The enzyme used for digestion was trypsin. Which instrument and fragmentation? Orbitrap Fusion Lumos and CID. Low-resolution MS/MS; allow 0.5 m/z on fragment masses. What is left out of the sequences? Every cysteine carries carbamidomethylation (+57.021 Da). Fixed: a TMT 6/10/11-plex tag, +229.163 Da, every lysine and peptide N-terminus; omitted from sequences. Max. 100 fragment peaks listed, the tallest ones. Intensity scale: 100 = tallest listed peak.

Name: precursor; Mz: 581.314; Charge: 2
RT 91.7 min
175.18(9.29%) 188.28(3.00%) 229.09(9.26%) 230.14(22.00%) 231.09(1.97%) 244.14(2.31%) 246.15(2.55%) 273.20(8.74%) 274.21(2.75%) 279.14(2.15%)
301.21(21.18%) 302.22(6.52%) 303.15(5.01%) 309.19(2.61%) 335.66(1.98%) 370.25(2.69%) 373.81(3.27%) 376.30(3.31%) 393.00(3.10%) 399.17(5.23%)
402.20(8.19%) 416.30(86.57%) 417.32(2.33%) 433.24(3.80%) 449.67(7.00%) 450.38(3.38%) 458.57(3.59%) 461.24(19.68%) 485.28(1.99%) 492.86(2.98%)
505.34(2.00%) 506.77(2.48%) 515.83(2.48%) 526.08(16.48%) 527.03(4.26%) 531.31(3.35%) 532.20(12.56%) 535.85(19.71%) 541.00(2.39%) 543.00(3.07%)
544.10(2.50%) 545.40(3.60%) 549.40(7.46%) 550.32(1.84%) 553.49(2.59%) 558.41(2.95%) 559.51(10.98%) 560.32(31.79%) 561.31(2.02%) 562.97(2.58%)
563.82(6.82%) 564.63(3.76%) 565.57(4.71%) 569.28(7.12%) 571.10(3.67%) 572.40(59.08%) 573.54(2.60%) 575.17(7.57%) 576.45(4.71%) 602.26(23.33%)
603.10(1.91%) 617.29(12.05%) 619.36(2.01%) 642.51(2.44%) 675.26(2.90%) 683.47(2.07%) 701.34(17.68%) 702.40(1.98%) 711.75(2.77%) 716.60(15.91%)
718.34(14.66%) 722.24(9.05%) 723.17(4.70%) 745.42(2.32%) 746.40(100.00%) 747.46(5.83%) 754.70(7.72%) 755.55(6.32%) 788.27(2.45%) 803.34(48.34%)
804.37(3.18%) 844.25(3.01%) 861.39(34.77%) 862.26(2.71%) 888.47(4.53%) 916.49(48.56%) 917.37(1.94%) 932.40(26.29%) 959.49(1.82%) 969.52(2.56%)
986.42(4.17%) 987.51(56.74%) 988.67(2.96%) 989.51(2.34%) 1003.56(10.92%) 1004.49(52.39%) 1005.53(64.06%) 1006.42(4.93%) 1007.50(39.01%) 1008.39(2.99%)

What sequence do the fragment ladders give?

With m/z 581.314 and charge 2+, the precursor has a neutral mass of 1160.613 Da.

y series | from C-terminus | start H2O + H+ (19.018):
y1 175.18: +156.16 = R
y2 246.15: +70.97 = A
y4 416.30: +170.15 = possibly A + V, or G + L/I (order not shown)
y ion 602.26: +185.96 = possibly W, or A + D, or E + G, or S + V (order not shown)
y ion 701.34: +99.08 = V
y ion 861.39: +160.05 = C(+57.02)
Last y ion to MH+: 300.23 = A with the terminal +229.16

b ladder as read from the N-terminus, with a proton (1.007) as the base:
b1 301.21: +300.20 = A with the terminal +229.16
b2 461.24: +160.03 = C(+57.02)
b3 560.32: +99.08 = V
b4 617.29: +56.97 = G
b5 746.40: +129.11 = E
b6 803.34: +56.94 = G
b7 916.49: +113.15 = L/I
b8 987.51: +71.02 = A
Last b ion to whole peptide (MH+, less water): 156.10 = R

Matched to ACVGEGLAR, 1160.617 Da calc. The ladders do not distinguish L from I.

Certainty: 99%
Fragment ions: 175.18 = y1 +R, 246.15 = y2 +A, 416.30 = y4 +GL, 602.26 = y6 +GE, 701.34 = y7 +V, 861.39 = y8 +C, 301.21 = b1 +A, 461.24 = b2 +C, 560.32 = b3 +V, 617.29 = b4 +G, 746.40 = b5 +E, 803.34 = b6 +G, 916.49 = b7 +L, 987.51 = b8 +A, 229.09 = y2-NH3, 683.47 = y7-H2O, 969.52 = b8-H2O, 273.20 = a1, 433.24 = a2, 532.20 = a3, 718.34 = a5, 888.47 = a7, 572.40 = parent-H2O(2+), 417.32 = y4 iso1, 561.31 = b3 iso1, 603.10 = y6 iso1, 702.40 = y7 iso1, 747.46 = b5 iso1, 804.37 = b6 iso1, 862.26 = y8 iso1, 917.37 = b7 iso1, 988.67 = b8 iso1